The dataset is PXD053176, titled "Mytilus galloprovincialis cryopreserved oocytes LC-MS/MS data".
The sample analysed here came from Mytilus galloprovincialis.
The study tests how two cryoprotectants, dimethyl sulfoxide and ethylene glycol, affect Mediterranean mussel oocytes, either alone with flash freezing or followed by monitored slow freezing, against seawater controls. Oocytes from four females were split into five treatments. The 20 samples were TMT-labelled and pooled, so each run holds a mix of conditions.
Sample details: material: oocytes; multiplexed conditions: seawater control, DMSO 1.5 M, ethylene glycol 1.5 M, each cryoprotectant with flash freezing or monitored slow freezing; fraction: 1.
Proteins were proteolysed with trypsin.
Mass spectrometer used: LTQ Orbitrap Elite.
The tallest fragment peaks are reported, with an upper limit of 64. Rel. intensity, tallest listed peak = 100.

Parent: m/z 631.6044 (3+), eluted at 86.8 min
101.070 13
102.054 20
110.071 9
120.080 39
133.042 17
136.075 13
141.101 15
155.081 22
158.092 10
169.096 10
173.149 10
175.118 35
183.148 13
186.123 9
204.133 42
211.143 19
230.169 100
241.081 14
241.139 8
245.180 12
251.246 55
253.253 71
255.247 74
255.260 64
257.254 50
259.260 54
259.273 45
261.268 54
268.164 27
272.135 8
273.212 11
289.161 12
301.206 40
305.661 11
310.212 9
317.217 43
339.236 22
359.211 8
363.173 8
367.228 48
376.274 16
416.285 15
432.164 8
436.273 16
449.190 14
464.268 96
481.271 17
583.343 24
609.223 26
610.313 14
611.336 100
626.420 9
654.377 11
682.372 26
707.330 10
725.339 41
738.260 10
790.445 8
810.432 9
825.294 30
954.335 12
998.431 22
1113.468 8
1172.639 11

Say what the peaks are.
175.118 y1
289.161 y2
449.190 y3
609.223 y4
738.260 y5
825.294 y6
954.335 y7
301.206 b1
464.268 b2
611.336 b3
682.372 b4
810.432 b5
158.092 y1-NH3
272.135 y2-NH3
432.164 y3-NH3
273.212 a1
436.273 a2
583.343 a3
654.377 a4
101.070 immonium Q
102.054 immonium E
120.080 immonium F
133.042 immonium C(cam)
136.075 immonium Y
230.169 cleaved tag

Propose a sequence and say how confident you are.
(+229.16)-AYFAQEESEC(+57.02)C(+57.02)NR 0.99

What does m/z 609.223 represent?
Peak m/z 609.223 -> y4: the last 4 residues (CCNR), charge 1+.

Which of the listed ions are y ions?
y1, y2, y3, y4, y5, y6 and y7.

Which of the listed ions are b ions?
b1, b2, b3, b4 and b5.

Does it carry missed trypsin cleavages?
No missed cleavages.